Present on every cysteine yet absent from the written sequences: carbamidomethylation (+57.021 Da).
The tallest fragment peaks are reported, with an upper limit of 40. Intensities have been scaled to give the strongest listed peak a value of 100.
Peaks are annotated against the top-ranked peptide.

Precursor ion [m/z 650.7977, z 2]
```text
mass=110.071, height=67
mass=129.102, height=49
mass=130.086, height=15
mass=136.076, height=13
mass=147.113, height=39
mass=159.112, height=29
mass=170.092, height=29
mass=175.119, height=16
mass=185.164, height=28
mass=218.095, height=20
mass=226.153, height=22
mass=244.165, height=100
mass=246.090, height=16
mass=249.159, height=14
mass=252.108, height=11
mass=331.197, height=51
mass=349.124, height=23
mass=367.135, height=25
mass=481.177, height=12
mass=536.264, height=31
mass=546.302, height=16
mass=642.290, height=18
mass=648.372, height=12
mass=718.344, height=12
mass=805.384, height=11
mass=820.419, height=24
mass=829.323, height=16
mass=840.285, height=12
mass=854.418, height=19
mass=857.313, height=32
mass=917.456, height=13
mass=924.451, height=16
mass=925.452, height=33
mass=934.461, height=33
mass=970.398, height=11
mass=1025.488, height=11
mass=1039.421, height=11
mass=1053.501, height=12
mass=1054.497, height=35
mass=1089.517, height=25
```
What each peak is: 147.113 y1, 244.165 y2, 331.197 y3, 648.372 y6, 820.419 y8, 934.461 y9, 536.264 y10++, 367.135 b3, 481.177 b4, 857.313 b8, 970.398 b9, 129.102 y1-H2O, 130.086 y1-NH3, 226.153 y2-H2O, 1053.501 y10-H2O, 1054.497 y10-NH3, 349.124 b3-H2O, 840.285 b8-NH3, 1039.421 b10-H2O, 829.323 a8, 642.290 p-NH3++, 252.108 internal-HN, 110.071 Imm-H
Potential peptides:
1. NDHNGDGFISPK (near certain, 99%)
PTMs: none
Elemental formula: C55H81N17O20
Calculated monoisotopic mass: 1299.5844 Da
Precursor error: -2.7 ppm
Share of listed intensity explained: 67%

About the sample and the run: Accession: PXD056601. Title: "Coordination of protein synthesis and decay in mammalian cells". Organism(s): Mus musculus. The enzyme used for digestion was trypsin. Peptides were fragmented with HCD and the spectra were recorded on Orbitrap Exploris 480.